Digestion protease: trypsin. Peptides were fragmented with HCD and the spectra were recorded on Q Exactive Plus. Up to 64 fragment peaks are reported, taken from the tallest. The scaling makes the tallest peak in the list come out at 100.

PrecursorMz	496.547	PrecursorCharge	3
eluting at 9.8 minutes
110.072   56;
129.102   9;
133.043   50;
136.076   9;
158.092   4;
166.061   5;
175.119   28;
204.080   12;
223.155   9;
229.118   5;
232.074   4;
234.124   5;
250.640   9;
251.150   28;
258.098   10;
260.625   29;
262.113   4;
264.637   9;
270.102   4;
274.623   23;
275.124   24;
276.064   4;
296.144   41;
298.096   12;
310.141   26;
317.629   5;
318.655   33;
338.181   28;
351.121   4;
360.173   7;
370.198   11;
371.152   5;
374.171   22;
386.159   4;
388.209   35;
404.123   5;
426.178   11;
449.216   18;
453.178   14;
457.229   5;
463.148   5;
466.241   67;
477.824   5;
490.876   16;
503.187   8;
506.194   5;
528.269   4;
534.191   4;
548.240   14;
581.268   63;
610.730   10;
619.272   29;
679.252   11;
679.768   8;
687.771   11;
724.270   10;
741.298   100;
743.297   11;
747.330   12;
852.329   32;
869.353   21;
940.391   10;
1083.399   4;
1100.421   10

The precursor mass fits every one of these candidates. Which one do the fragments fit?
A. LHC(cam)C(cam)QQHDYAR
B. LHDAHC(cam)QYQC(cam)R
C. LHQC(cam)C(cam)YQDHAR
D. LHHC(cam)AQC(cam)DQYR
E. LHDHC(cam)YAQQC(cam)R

Choice D (LHHC(cam)AQC(cam)DQYR).

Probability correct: 99%
Assignments: {"y1": 175.119, "y2": 338.181, "y3": 466.241, "y4": 581.268, "y5": 741.298, "y5 2+": 371.152, "y6": 869.353, "y7": 940.391, "y8": 1100.421, "y10 2+": 687.771, "b2": 251.150, "b3": 388.209, "b4": 548.240, "b4 2+": 274.623, "b5": 619.272, "b5 2+": 310.141, "b6": 747.330, "b6 2+": 374.171, "y1-NH3": 158.092, "y3-NH3": 449.216, "y5-NH3": 724.270, "y6-NH3": 852.329, "y6-H2O 2+": 426.178, "y8-NH3": 1083.399, "y9-NH3 2+": 610.730, "b3-H2O": 370.198, "b8-NH3 2+": 503.187, "a2": 223.155, "parent-NH3 3+": 490.876, "internal-C(cam)A-CO": 204.080, "internal-C(cam)A": 232.074, "internal-HC(cam)-CO": 270.102, "internal-HH": 275.124, "internal-C(cam)D": 276.064, "internal-HC(cam)": 298.096, "internal-QC(cam)D": 404.123, "internal-HHC(cam)A": 506.194, "Imm-H": 110.072, "Imm-C(cam)": 133.043, "Imm-Y": 136.076}